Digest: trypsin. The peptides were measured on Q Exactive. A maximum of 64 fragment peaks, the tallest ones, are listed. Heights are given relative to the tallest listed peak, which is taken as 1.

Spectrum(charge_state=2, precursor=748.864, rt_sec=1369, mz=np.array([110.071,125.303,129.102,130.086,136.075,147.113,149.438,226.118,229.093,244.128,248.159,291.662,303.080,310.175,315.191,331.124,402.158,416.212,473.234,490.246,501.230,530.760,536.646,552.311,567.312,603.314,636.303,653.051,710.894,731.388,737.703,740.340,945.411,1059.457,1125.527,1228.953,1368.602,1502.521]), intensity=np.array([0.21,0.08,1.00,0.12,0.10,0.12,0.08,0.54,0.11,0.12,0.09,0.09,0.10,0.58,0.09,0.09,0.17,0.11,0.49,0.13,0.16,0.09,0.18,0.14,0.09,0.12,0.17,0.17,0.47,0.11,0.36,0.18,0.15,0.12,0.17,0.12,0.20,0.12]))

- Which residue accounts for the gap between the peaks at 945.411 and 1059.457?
  The separation is 114.046, consistent with asparagine (N) at residue mass 114.043.

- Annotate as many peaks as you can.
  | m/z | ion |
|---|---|
| 129.102 | y1-H2O |
| 130.086 | y1-NH3 |
| 136.075 | immonium Y |
| 147.113 | y1 |
| 226.118 | b2-H2O |
| 244.128 | b2 |
| 310.175 | y2 |
| 473.234 | a4 |
| 490.246 | y8-NH3^2 |
| 501.230 | b4 |
| 552.311 | y4 |
| 740.340 | precursor-NH3^2 |
| 945.411 | b8 |
| 1059.457 | b9 |
| 1125.527 | y9 |
| 1368.602 | y11 |

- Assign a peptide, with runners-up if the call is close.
  KDQEDESLNKYK (confident, 99%)